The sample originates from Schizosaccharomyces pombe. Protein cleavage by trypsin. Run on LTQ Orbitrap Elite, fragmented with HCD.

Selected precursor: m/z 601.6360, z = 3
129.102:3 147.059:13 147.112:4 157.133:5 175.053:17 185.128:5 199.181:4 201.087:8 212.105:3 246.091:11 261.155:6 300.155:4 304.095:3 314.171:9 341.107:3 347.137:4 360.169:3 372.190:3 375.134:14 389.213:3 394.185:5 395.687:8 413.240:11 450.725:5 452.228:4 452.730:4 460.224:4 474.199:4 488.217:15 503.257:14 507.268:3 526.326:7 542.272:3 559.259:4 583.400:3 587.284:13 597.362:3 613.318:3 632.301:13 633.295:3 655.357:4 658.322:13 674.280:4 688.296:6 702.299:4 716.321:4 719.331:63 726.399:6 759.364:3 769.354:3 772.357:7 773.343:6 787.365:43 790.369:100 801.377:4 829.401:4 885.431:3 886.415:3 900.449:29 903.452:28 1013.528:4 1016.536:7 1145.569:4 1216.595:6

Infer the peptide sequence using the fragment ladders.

The precursor's neutral mass is 1801.886 Da, given m/z 601.6360 and charge 3+.

y-ion series, C-terminus onward, starting at 19.018 (water plus a proton):
y1 147.112: +128.094 = K
y2 261.155: +114.043 = N
y3 389.213: +128.058 = Q
y4 503.257: +114.044 = N
y5 632.301: +129.044 = E
y6 719.331: +87.030 = S
y7 790.369: +71.038 = A
y8 903.452: +113.083 = L/I
y9 1016.536: +113.084 = L/I
y10 1145.569: +129.033 = E
Last y -> MH+ (whole peptide): 657.32 = a stretch of undetermined residues

Beginning at a proton (1.007), read the b ions from the N-terminus:
b2 175.053: +174.046 = possibly S + S
b3 246.091: +71.038 = A
b4 375.134: +129.043 = E
b5 488.217: +113.083 = L/I
b6 587.284: +99.067 = V
b7 658.322: +71.038 = A
b8 787.365: +129.043 = E
b9 900.449: +113.084 = L/I
b10 1013.528: +113.079 = L/I

These steps get as far as (174.046 Da)AELVAELLASENQNK, leaving the gaps open. Read L as L or I.

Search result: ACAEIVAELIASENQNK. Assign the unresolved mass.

174.046: AC, 174.046 by calculation
Calculated mass 1801.888 Da; observed 1801.886 Da.

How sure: high, 99%
Assignments:
147.11	y1
261.16	y2
389.21	y3
503.26	y4
632.30	y5
719.33	y6
360.17	y6++
790.37	y7
395.69	y7++
903.45	y8
452.23	y8++
1016.54	y9
1145.57	y10
175.05	b2
246.09	b3
375.13	b4
488.22	b5
587.28	b6
658.32	b7
787.37	b8
900.45	b9
1013.53	b10
129.10	y1-H2O
372.19	y3-NH3
702.30	y6-NH3
772.36	y7-H2O
773.34	y7-NH3
769.35	b8-H2O
147.06	a2
347.14	a4
460.22	a5
157.13	int. IA-CO
185.13	int. IA
201.09	int. AE
300.16	int. VAE
304.10	int. CAE
314.17	int. AEI
413.24	int. AEIV
452.73	y8++ isotope